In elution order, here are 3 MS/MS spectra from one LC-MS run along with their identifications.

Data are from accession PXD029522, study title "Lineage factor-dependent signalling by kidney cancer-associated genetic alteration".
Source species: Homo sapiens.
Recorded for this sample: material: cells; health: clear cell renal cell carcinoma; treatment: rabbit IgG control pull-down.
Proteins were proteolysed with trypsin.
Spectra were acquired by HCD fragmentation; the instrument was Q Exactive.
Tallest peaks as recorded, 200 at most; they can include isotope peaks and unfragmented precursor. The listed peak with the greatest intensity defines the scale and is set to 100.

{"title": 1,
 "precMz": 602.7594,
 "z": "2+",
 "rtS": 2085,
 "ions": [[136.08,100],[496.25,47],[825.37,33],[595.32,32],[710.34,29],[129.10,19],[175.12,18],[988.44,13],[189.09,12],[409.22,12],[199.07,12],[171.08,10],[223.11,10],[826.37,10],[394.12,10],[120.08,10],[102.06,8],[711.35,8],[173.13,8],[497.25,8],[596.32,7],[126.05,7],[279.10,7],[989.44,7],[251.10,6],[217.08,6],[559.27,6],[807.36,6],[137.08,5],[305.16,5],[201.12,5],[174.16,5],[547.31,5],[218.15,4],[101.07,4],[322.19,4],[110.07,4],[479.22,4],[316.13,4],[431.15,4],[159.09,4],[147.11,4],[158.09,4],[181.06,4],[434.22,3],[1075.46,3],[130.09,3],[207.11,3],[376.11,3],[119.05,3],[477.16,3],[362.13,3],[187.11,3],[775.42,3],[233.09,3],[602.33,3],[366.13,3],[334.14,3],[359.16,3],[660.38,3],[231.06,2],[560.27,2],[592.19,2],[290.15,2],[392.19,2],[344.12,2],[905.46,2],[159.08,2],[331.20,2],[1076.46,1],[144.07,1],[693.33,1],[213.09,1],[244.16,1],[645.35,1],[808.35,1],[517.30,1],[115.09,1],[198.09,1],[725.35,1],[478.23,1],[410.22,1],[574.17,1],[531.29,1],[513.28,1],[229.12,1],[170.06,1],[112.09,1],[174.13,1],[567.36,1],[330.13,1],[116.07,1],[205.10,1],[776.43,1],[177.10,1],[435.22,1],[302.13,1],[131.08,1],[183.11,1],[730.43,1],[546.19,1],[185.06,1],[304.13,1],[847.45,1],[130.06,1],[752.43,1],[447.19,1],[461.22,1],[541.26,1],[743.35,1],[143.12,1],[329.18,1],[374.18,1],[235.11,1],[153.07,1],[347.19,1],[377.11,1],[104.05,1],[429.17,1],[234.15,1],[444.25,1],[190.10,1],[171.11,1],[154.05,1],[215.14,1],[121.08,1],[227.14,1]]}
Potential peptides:
1. ESYDDVSSFR (99%)
Backbone bonds with an ion: 9 of 9
Fragment annotation: {"175.12": "y1", "322.19": "y2", "409.22": "y3", "496.25": "y4", "595.32": "y5", "710.34": "y6", "825.37": "y7", "988.44": "y8", "1075.46": "y9", "217.08": "b2", "158.09": "y1-17", "305.16": "y2-17", "392.19": "y3-17", "479.22": "y4-17", "807.36": "y7-18", "808.35": "y7-17", "199.07": "b2-18", "362.13": "b3-18", "477.16": "b4-18", "592.19": "b5-18", "102.06": "a1", "189.09": "a2", "187.11": "internal-VS", "207.11": "internal-SF-28", "223.11": "internal-SY-28", "231.06": "internal-DD", "233.09": "internal-SY-18", "235.11": "internal-SF", "251.10": "internal-SY", "279.10": "internal-YD", "302.13": "internal-DVS", "330.13": "internal-DDV", "366.13": "internal-SYD", "394.12": "internal-YDD", "112.09": "Imm-R-17", "120.08": "Imm-F", "136.08": "Imm-Y", "121.08": "Imm-F+i", "137.08": "Imm-Y+i", "410.22": "y3+i", "497.25": "y4+i", "596.32": "y5+i", "711.35": "y6+i", "826.37": "y7+i", "989.44": "y8+i", "1076.46": "y9+i"}

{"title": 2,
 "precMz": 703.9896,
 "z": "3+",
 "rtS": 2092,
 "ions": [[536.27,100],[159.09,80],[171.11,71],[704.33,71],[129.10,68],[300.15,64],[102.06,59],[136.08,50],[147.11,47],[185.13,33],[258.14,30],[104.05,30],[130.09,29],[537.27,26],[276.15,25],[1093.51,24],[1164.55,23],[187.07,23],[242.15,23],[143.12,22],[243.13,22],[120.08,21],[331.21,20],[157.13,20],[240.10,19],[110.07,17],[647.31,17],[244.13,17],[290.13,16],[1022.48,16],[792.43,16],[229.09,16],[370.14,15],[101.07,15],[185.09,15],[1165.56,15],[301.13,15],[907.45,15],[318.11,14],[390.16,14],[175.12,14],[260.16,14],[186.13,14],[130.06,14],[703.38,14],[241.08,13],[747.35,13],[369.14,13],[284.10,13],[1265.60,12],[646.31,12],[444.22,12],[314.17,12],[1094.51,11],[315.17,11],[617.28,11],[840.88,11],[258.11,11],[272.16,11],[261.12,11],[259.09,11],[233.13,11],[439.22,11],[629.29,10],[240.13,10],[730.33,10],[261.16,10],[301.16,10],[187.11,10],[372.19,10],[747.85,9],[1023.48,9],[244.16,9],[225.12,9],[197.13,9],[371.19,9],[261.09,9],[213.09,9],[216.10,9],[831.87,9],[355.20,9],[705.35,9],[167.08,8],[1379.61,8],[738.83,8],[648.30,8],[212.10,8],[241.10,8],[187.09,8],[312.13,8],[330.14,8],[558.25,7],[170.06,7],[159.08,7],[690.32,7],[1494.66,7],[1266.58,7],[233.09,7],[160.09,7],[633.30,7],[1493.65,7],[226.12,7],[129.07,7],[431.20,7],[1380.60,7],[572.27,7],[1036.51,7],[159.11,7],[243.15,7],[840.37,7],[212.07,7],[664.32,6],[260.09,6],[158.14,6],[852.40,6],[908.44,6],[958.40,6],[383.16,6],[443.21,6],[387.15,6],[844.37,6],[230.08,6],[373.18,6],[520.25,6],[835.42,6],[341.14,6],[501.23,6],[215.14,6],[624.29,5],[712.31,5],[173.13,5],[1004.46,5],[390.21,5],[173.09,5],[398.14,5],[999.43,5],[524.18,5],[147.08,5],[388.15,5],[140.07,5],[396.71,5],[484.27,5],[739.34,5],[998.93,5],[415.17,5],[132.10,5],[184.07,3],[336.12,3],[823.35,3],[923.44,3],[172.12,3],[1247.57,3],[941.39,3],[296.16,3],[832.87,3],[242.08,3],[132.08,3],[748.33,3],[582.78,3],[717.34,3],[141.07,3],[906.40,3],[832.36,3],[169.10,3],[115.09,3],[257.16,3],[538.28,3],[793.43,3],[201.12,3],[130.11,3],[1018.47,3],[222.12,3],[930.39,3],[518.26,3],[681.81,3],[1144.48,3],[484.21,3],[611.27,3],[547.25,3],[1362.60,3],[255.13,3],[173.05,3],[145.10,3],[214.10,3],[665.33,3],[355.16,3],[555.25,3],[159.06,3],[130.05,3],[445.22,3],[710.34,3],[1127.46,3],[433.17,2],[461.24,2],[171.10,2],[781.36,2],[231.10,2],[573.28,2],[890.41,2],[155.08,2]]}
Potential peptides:
1. LGEMWNNTAADDKQPYEK (99%)
Backbone bonds with an ion: 17 of 17
Fragment annotation: {"147.11": "y1", "276.15": "y2", "439.22": "y3", "536.27": "y4", "664.32": "y5", "792.43": "y6", "396.71": "y6^2", "907.45": "y7", "1022.48": "y8", "1093.51": "y9", "1164.55": "y10", "582.78": "y10^2", "1265.60": "y11", "633.30": "y11^2", "690.32": "y12^2", "747.35": "y13^2", "998.93": "y17^2", "171.11": "b2", "300.15": "b3", "431.20": "b4", "129.10": "y1-18", "130.09": "y1-17", "258.14": "y2-18", "518.26": "y4-18", "646.31": "y5-18", "647.31": "y5-17", "1362.60": "y12-17", "681.81": "y12-17^2", "738.83": "y13-17^2", "831.87": "y14-17^2", "143.12": "a2", "272.16": "a3", "145.10": "internal-TA-28", "155.08": "internal-TA-18", "159.08": "internal-GE-28", "173.09": "internal-TA", "187.07": "internal-GE", "216.10": "internal-NT", "226.12": "internal-QP", "229.09": "internal-NN", "233.09": "internal-EM-28", "233.13": "internal-PY-28", "257.16": "internal-KQ", "258.11": "internal-AAD", "261.09": "internal-EM", "261.12": "internal-PY", "301.13": "internal-WN", "312.13": "internal-NNT-18", "318.11": "internal-GEM", "330.14": "internal-NNT", "372.19": "internal-DKQ", "390.16": "internal-PYE", "415.17": "internal-WNN", "101.07": "Imm-Q", "102.06": "Imm-E", "104.05": "Imm-M", "136.08": "Imm-Y", "159.09": "Imm-W", "160.09": "Imm-W+i", "172.12": "b2+i", "301.16": "b3+i", "537.27": "y4+i", "538.28": "y4+2i", "665.33": "y5+i", "747.85": "y13^2+i", "793.43": "y6+i", "832.36": "y14-17^2+i", "832.87": "y14-17^2+2i", "999.43": "y17^2+i", "1023.48": "y8+i", "1094.51": "y9+i", "1165.56": "y10+i"}

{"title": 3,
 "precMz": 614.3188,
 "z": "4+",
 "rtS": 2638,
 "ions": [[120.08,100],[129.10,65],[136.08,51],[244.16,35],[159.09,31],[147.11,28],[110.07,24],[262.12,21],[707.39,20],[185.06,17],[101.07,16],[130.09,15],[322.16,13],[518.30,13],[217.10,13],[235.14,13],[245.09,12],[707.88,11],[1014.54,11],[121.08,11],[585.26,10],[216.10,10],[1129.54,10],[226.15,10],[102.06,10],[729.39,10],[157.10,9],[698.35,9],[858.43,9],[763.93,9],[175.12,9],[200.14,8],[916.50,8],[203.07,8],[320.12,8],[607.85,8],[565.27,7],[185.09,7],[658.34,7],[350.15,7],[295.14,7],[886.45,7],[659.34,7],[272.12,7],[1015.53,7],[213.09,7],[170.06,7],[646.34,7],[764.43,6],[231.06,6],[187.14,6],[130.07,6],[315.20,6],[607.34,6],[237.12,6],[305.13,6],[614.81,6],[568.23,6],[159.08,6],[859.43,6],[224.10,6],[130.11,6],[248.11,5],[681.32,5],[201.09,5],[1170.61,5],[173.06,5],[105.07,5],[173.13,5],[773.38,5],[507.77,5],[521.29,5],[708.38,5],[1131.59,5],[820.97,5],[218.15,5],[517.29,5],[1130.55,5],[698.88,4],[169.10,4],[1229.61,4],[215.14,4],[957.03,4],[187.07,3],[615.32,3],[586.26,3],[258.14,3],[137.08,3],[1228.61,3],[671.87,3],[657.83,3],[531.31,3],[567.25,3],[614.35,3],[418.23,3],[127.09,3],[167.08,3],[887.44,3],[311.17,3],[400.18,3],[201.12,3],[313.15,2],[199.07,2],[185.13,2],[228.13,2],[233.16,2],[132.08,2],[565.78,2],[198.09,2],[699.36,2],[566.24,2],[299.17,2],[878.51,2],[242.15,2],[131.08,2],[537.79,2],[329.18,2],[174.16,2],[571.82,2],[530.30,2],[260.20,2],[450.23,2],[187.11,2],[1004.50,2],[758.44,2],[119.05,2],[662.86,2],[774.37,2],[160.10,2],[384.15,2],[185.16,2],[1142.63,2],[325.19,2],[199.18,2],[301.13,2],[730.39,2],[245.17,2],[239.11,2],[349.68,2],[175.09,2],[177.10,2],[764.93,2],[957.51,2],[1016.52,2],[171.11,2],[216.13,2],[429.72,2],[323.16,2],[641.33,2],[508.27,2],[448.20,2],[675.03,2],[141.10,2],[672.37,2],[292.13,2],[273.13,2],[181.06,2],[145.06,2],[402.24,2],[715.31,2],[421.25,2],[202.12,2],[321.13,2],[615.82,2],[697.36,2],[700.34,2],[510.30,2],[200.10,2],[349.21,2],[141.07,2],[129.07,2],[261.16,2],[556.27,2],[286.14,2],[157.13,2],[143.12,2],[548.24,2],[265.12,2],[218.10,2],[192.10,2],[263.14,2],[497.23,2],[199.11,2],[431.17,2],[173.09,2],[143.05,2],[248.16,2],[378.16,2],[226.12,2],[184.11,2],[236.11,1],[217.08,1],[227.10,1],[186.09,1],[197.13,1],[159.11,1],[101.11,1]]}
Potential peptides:
1. DDPSQSANLLAEAKKLNESQAPK (99%)
Backbone bonds with an ion: 12 of 22
Fragment annotation: {"147.11": "y1", "244.16": "y2", "315.20": "y3", "530.30": "y5", "773.38": "y7", "886.45": "y8", "571.82": "y10^2", "607.34": "y11^2", "671.87": "y12^2", "707.39": "y13^2", "763.93": "y14^2", "231.06": "b2", "129.10": "y1-18", "130.09": "y1-17", "226.15": "y2-18", "662.86": "y12-18^2", "698.88": "y13-17^2", "203.07": "a2", "101.07": "Imm-Q", "101.11": "Imm-K", "102.06": "Imm-E", "130.11": "y1-18+i", "245.17": "y2+i", "607.85": "y11^2+i", "672.37": "y12^2+i", "707.88": "y13^2+i", "708.38": "y13^2+2i", "764.43": "y14^2+i", "764.93": "y14^2+2i"}